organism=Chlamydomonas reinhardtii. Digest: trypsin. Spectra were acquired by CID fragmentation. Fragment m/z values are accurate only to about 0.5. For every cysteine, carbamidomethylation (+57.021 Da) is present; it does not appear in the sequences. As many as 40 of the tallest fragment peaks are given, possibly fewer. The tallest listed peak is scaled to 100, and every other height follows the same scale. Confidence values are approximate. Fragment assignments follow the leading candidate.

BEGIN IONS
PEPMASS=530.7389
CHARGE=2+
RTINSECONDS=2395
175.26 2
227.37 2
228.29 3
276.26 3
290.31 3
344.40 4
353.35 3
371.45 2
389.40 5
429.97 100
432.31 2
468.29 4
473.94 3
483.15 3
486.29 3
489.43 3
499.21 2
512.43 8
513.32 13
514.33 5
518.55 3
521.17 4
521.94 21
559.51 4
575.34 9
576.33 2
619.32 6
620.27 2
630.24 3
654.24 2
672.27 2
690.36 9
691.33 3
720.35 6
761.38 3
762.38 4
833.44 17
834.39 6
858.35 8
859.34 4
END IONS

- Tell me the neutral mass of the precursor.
  Taking the proton mass 1.00728 off the m/z and then multiplying by 2 gives 1059.463 Da.

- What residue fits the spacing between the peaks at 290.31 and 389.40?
  Between the peaks lies a gap of 99.09, matching valine (V), for which the residue mass is 99.07.

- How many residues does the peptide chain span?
  9 residues long.

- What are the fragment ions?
  290.31	y2
389.40	y3
575.34	y4
690.36	y5
761.38	y6
429.97	y7²⁺
486.29	b5
468.29	b5-H2O
654.24	b6-H2O
521.94	parent-H2O²⁺
576.33	y4 isotope
691.33	y5 isotope

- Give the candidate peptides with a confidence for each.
  DSPADWVDR
Confidence in the match: 0.99
Alternatives: none in contention

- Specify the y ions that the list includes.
  y2, y3, y4, y5, y6 and y7.

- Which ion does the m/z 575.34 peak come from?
  m/z 575.34 corresponds to y4, i.e. the last 4 residues (WVDR), charge 1+.

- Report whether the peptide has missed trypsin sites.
  Missed sites: 0.

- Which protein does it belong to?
  Acetolactate synthase (ALS, O49229), residues 84 to 92; it is shared, with other genes numbering 1.